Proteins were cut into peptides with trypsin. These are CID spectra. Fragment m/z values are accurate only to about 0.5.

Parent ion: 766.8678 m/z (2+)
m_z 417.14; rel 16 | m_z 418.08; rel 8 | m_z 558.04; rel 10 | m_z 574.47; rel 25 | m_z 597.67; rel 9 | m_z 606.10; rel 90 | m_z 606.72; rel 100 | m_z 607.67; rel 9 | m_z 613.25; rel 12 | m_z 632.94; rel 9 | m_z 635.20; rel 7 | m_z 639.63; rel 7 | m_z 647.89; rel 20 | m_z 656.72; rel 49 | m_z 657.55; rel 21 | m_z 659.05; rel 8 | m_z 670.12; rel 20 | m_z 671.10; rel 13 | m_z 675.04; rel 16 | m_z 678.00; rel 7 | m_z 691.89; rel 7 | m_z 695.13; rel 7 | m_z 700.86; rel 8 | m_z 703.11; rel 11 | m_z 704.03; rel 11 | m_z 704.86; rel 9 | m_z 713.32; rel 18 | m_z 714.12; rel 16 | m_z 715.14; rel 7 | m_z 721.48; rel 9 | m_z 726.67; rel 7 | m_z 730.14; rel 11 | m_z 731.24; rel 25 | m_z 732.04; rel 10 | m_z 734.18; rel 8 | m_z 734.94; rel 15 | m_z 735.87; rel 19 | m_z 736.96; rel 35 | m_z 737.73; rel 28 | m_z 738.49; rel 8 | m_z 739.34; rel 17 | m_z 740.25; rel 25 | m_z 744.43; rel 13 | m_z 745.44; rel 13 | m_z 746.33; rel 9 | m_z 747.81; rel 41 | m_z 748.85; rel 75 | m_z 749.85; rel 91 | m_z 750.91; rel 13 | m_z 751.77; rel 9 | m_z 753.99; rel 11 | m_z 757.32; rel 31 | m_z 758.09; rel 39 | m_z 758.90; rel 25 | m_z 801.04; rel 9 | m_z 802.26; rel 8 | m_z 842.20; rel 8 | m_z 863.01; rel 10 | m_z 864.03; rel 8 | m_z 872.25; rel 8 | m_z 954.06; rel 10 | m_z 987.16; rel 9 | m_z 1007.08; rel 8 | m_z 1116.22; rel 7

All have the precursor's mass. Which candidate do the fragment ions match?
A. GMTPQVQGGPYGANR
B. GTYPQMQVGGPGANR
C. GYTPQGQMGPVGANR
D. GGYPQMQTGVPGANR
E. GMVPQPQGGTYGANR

GYTPQGQMGPVGANR, option C.

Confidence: 0.98
Explained peaks: 417.14 = y4; 558.04 = y11²⁺; 606.72 = y12²⁺; 613.25 = y6; 656.72 = y13²⁺; 758.09 = parent-H2O²⁺